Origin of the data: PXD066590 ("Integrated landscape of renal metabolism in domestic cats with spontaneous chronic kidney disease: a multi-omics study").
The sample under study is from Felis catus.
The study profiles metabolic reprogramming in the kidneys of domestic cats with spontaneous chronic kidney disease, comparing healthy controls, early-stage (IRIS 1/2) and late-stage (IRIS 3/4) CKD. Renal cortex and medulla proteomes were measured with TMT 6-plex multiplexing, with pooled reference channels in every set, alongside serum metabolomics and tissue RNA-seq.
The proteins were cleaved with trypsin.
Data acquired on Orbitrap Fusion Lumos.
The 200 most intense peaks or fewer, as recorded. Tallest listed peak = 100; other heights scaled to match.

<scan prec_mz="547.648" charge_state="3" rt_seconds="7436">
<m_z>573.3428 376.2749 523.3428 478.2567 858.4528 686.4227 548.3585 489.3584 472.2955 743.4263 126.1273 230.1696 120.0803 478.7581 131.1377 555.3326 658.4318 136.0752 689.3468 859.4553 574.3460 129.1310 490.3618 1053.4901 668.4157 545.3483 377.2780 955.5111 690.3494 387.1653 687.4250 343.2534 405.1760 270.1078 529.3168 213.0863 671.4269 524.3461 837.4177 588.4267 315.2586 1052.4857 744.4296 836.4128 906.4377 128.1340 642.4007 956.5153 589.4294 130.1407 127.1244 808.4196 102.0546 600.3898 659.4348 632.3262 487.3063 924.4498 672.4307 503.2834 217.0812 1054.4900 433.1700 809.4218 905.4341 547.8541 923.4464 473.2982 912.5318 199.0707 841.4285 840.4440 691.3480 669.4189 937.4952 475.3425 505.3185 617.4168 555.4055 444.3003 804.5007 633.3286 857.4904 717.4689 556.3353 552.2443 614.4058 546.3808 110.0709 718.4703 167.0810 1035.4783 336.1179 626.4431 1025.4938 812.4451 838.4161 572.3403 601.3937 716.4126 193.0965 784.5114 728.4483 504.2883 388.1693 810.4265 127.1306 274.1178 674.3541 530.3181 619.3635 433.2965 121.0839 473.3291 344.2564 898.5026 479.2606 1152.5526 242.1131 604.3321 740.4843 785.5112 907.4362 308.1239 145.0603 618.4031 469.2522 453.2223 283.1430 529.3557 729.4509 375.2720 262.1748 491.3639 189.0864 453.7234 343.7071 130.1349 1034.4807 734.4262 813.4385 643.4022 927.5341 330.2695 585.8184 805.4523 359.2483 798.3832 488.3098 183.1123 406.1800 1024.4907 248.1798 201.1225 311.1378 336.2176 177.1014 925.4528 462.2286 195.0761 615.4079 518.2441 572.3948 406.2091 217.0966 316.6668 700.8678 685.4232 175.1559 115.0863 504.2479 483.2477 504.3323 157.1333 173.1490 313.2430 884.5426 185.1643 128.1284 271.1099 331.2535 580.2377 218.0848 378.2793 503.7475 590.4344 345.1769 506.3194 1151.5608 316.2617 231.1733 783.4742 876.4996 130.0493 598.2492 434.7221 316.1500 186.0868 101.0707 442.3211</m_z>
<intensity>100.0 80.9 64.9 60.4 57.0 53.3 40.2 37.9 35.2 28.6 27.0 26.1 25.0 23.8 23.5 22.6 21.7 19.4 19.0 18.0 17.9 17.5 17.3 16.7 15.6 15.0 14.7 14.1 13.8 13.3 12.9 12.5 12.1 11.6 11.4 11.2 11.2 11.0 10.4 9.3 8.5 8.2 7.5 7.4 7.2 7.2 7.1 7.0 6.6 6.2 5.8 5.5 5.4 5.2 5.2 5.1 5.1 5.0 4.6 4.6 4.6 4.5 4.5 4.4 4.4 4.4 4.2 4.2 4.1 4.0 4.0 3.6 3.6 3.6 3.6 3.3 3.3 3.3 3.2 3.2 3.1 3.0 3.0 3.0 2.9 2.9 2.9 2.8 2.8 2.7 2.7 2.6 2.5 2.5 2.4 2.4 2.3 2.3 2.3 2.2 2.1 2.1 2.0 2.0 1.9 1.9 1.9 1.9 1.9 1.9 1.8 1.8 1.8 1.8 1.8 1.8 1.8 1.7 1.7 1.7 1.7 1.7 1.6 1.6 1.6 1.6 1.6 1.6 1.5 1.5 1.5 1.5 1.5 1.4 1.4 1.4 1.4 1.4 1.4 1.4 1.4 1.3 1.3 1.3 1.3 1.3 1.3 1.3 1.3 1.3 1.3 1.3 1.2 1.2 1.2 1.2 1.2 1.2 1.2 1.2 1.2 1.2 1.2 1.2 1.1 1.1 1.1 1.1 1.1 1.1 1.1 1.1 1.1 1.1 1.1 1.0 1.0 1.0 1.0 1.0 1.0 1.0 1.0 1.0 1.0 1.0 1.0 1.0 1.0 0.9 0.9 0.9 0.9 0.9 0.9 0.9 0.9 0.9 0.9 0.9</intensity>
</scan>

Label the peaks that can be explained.
376.2749 y(1) +K[+229.1629], 523.3428 y(2) +F, 262.1748 y(2) 2+, 343.7071 y(3) 2+ +Y, 743.4263 y(4) +G, 858.4528 y(5) +N[+0.9840], 478.2567 y(6) 2+ +P, 343.2534 b(1) +[+229.1629]-I, 472.2955 b(2) +E, 573.3428 b(3) +T, 686.4227 b(4) +I, 783.4742 b(5) +P, 898.5026 b(6) +N[+0.9840], 359.2483 y(1)-NH3, 841.4285 y(5)-NH3, 555.3326 b(3)-H2O, 668.4157 b(4)-H2O, 315.2586 a(1), 444.3003 a(2), 545.3483 a(3), 658.4318 a(4), 213.0863 internal PN[+0.9840], 270.1078 internal PN[+0.9840]G, 283.1430 internal YF-CO, 311.1378 internal YF, 336.1179 internal N[+0.9840]GY, 433.1700 internal PN[+0.9840]GY, 580.2377 internal PN[+0.9840]GYF, 102.0546 Imm-E, 120.0803 Imm-F, 136.0752 Imm-Y, 230.1696 tag ion, 126.1273 reporter, 127.1244 reporter, 127.1306 reporter, 128.1284 reporter, 128.1340 reporter, 129.1310 reporter, 130.1349 reporter, 130.1407 reporter, 131.1377 reporter, 121.0839 Imm-F isotope, 231.1733 tag ion isotope, 271.1099 internal PN[+0.9840]G isotope, 316.2617 a(1) isotope, 344.2564 b(1) isotope, 377.2780 y(1) isotope, 378.2793 y(1) 2nd isotope, 473.2982 b(2) isotope, 478.7581 y(6) 2+ isotope, 479.2606 y(6) 2+ 2nd isotope, 524.3461 y(2) isotope, 556.3353 b(3)-H2O isotope, 574.3460 b(3) isotope, 659.4348 a(4) isotope, 669.4189 b(4)-H2O isotope, 687.4250 b(4) isotope, 744.4296 y(4) isotope, 859.4553 y(5) isotope

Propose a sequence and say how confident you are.
[+229.1629]-IETIPN[+0.9840]GYFK[+229.1629]
Est. probability: 99%
Competing matches: none in contention

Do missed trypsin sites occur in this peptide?
No missed cleavages.

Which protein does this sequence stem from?
LRRNT domain-containing protein (PRELP, A0ABI7XYS0), residues 251 to 260.